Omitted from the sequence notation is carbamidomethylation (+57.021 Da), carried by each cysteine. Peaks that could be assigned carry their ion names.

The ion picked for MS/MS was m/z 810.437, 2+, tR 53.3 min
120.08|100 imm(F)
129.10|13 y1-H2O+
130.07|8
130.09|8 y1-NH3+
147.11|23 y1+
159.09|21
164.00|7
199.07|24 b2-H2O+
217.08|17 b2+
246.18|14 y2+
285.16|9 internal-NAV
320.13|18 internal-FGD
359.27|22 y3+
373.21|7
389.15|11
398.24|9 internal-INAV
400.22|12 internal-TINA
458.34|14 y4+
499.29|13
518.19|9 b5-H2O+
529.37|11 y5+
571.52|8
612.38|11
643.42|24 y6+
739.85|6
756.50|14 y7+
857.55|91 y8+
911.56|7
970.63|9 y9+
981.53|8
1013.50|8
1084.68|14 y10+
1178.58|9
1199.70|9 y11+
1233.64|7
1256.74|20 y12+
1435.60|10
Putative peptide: ESFGDNITINAVLVK (99%)
PTMs: none | Calculated monoisotopic mass: 1618.8566 Da | Matched intensity: 77% | Bonds covered: 13 of 14 | Measured neutral mass: 1618.859 Da | Order not shown by the fragments: E1-S2

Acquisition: Protein digestion was performed with trypsin. Fragmentation by HCD; spectra measured on Orbitrap Exploris 480.